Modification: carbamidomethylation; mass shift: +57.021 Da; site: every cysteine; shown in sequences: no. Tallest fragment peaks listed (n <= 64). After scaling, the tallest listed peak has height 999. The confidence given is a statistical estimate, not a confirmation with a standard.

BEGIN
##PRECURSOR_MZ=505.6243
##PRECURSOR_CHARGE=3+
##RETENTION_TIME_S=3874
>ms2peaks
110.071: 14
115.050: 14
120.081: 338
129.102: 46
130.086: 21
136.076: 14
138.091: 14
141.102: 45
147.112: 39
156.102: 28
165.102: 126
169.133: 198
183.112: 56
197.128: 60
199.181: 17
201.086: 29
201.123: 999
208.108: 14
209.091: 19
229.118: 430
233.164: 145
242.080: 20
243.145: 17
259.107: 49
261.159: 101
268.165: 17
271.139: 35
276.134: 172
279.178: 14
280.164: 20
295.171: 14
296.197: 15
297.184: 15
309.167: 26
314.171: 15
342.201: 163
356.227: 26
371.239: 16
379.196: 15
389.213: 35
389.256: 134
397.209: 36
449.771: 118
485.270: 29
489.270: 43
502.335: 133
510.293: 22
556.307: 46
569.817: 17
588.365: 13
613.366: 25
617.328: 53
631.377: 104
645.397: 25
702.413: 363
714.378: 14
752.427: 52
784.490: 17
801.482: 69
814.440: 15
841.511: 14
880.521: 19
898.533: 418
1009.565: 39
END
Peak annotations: 147.112 (y1); 502.335 (y3); 631.377 (y4); 702.413 (y5); 801.482 (y6); 898.533 (y7); 449.771 (y7(2+)); 229.118 (b2); 342.201 (b3); 489.270 (b4); 617.328 (b5); 714.378 (b6); 129.102 (y1-H2O); 130.086 (y1-NH3); 371.239 (y2-H2O); 613.366 (y4-H2O); 880.521 (y7-H2O); 1009.565 (y8-NH3); 201.123 (a2); 169.133 (internal PV-CO); 197.128 (internal PV); 201.086 (internal AE); 233.164 (internal LF-CO); 261.159 (internal LF); 268.165 (internal PVA); 276.134 (internal FQ); 314.171 (internal AEL); 356.227 (internal LK(+114.04)); 397.209 (internal PVAE); 485.270 (internal ELK(+114.04)); 510.293 (internal PVAEL); 556.307 (internal AELK(+114.04)); 752.427 (internal PVAELK(+114.04)); 120.081 (Imm-F)
ID: DLLFQPVAELK(+114.04)K
Probability: 0.99
Alternative assignments: none found
Modified residues: a diglycine remnant of ubiquitin on K11
Calculated monoisotopic mass: 1513.8504 Da
Error: +0.4 ppm
Bond coverage: 9 of 11
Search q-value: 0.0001
Species: Mus musculus
Observed mass: 1513.851 Da

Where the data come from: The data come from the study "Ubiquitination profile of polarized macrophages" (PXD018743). Taxonomy: Mus musculus. Proteolysis: trypsin. Run on Q Exactive, fragmented with HCD.